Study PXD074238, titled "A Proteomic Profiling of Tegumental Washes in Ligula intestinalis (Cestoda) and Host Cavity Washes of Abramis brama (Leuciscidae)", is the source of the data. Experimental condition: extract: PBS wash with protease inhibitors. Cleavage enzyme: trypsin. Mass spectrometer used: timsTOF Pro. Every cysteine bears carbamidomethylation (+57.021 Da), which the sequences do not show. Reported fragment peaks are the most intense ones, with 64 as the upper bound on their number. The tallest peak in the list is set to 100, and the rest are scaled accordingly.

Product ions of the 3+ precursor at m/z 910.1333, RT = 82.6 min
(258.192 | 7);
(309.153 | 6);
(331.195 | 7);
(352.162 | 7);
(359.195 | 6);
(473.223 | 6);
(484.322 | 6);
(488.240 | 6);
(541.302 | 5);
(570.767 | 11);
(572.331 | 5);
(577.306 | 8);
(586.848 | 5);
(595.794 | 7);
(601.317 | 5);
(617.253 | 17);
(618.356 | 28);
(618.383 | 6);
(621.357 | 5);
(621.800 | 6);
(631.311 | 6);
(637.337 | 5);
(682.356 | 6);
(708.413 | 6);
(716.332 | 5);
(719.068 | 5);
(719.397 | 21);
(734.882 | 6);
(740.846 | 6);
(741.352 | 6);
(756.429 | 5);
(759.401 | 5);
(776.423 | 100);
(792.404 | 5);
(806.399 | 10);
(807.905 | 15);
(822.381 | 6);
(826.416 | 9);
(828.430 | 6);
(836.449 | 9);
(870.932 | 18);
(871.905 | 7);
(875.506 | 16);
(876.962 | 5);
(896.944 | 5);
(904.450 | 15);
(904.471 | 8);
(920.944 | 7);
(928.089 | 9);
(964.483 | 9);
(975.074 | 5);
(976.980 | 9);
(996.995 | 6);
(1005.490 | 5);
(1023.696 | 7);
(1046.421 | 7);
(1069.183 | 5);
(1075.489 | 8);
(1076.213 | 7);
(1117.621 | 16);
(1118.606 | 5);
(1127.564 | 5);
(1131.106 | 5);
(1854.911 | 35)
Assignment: AADPDFVMGHVISTGLELVGTGSSVLR, probability 0.90
Chemical formula: C119H194N32O39S
Calculated monoisotopic mass: 2727.3902 Da
Precursor error: -4.4 ppm
Backbone bonds with an ion: 9 of 26
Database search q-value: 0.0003
Neutral mass: 2727.378 Da
Order not fixed by the main ion series: A1-F6, M8-V11, I12-L16, G22-R27
Peak labels: 359.195 (int. ISTG) | 570.767 (b11++) | 617.253 (b6) | 618.356 (y6) | 716.332 (b7) | 719.397 (y7) | 740.846 (b15-H2O++) | 741.352 (b15-H2O++ isotope) | 759.401 (y8-NH3) | 776.423 (y8) | 806.399 (b16++) | 870.932 (b17++) | 875.506 (y9) | 904.471 (precursor-NH3+++) | 976.980 (b19++) | 1005.490 (b20++) | 1117.621 (y11)